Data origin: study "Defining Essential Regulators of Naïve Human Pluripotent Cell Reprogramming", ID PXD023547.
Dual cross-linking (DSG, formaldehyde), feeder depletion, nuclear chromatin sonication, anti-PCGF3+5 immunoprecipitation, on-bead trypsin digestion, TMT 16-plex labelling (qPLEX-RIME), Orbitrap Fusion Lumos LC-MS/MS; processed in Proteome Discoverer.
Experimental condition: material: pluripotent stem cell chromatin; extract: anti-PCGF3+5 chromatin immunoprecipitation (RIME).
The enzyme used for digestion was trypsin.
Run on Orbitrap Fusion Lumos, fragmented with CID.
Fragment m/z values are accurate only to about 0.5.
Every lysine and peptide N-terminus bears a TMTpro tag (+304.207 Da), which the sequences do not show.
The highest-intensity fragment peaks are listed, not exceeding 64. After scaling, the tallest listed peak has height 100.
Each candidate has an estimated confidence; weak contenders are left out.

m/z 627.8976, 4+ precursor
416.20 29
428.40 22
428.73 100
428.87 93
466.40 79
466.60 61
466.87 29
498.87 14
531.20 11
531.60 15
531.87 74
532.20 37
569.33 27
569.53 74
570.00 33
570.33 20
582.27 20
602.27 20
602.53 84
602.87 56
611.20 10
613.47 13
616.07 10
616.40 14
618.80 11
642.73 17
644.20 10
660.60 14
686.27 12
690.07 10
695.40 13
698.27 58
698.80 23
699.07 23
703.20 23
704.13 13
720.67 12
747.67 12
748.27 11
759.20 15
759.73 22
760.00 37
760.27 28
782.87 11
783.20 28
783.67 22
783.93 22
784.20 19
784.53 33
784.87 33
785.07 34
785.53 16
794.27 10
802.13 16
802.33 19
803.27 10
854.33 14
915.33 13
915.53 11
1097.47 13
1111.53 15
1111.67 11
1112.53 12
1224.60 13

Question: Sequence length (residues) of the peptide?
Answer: A total of 15 residues.

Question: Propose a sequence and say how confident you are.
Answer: KKDIPVLVATDVAAR
Confidence in the match: 0.95

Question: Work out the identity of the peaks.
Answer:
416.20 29 y4
428.40 22 unassigned
428.73 100 unassigned
428.87 93 unassigned
466.40 79 unassigned
466.60 61 unassigned
466.87 29 unassigned
498.87 14 unassigned
531.20 11 y5
531.60 15 unassigned
531.87 74 unassigned
532.20 37 unassigned
569.33 27 unassigned
569.53 74 unassigned
570.00 33 b7+++
570.33 20 unassigned
582.27 20 unassigned
602.27 20 unassigned
602.53 84 unassigned
602.87 56 b8+++
611.20 10 unassigned
613.47 13 unassigned
616.07 10 unassigned
616.40 14 unassigned
618.80 11 unassigned
642.73 17 unassigned
644.20 10 unassigned
660.60 14 unassigned
686.27 12 unassigned
690.07 10 unassigned
695.40 13 unassigned
698.27 58 unassigned
698.80 23 unassigned
699.07 23 unassigned
703.20 23 y7
704.13 13 y7 M+1
720.67 12 unassigned
747.67 12 unassigned
748.27 11 b5++
759.20 15 unassigned
759.73 22 unassigned
760.00 37 unassigned
760.27 28 unassigned
782.87 11 unassigned
783.20 28 unassigned
783.67 22 unassigned
783.93 22 unassigned
784.20 19 unassigned
784.53 33 unassigned
784.87 33 unassigned
785.07 34 unassigned
785.53 16 unassigned
794.27 10 unassigned
802.13 16 unassigned
802.33 19 y8
803.27 10 y8 M+1
854.33 14 b7++
915.33 13 y9
915.53 11 unassigned
1097.47 13 unassigned
1111.53 15 y11
1111.67 11 unassigned
1112.53 12 unassigned
1224.60 13 y12

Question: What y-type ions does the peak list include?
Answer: y4, y5, y7, y8, y9, y11 and y12.

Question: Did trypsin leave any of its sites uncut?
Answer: No cut occurred after K1 and K2, so the count is 2.